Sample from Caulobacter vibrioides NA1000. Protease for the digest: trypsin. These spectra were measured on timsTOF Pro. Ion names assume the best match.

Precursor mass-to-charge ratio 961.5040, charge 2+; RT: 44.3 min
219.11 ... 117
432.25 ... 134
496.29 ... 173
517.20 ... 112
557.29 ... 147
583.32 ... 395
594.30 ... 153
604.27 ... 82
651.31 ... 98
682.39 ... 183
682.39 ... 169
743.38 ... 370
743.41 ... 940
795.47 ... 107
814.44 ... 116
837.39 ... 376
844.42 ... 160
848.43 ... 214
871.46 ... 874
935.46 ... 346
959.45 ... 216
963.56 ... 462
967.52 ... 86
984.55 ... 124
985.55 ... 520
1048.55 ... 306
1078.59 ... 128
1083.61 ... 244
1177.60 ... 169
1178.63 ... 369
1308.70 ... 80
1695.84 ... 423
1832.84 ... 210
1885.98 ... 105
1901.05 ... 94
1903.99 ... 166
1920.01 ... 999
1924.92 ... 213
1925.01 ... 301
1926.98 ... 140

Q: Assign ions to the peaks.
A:
mz,ion
496.29,y4
583.32,y5
682.39,y6
795.47,y7
963.56,y9
1078.59,y10
1695.84,y16
848.43,y16 2+
557.29,b6
743.38,b7
844.42,b8
959.45,b9

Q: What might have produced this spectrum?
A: LIESGGWTDPALVSQVLH
Probability correct: 0.99
Likely also present: AFLDFGGQVIGAPDVTGVR (2+, m/z 960.01): b2 219.11, b5 594.30, b6 651.31, y7 743.41, y8 814.44, y9 871.46, b9 935.46, y10 984.55, b10 1048.55